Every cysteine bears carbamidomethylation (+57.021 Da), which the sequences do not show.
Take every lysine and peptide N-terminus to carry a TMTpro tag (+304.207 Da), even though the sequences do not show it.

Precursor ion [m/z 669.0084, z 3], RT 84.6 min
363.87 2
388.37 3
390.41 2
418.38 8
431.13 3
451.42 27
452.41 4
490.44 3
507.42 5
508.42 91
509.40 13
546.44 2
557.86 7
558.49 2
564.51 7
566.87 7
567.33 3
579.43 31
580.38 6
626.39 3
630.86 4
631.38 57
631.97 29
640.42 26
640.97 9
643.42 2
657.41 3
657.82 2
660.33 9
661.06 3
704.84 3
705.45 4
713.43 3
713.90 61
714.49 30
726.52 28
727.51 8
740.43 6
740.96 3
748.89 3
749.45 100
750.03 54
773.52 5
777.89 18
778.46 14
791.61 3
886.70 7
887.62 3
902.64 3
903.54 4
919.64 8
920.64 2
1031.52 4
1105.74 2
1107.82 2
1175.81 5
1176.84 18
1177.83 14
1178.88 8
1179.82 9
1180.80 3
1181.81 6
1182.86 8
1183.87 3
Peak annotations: {"451.42": "y1", "452.41": "y1 isotope", "490.44": "y2-H2O", "508.42": "y2", "509.40": "y2 isotope", "566.87": "b7++", "579.43": "y3", "580.38": "y3 isotope", "631.38": "b8-H2O++", "640.42": "b8++", "713.90": "b9++", "726.52": "y4", "727.51": "y4 isotope", "740.43": "b4", "749.45": "b10++", "777.89": "b11++", "903.54": "b5", "1031.52": "b6"}
Interpretation: SMCGYQTFFAGK
ID confidence: high, 98%
Alternative assignments: none
Modifications: only the fixed ones
Monoisotopic mass: 2004.0094 Da
Share of listed intensity explained: 60%
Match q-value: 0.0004
From protein: N-acetylglucosamine-6-sulfatase (GNS, P15586)
Stretches of unproven order: S1-G4

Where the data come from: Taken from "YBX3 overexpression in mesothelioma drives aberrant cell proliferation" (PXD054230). The specimen is from Homo sapiens. The study examines changes in RNA-binding proteins in malignant pleural mesothelioma using orthogonal organic phase separation (OOPS). Interfaces (RNA-bound proteins) and inputs (total proteome) of three patient-derived mesothelioma cell lines and healthy primary control cells grown under standard conditions were TMT-multiplexed and analysed, with each deposited result covering all cell lines. Conditions of this sample: material: cultured cells; extract: OOPS interface (RNA-bound proteins); mixed conditions: mesothelioma patient-derived cell lines 7T, 8T, 13T and healthy primary control cells. The protease used was trypsin. Measured on Orbitrap Fusion Lumos (CID). Fragment tolerance: 0.5 m/z.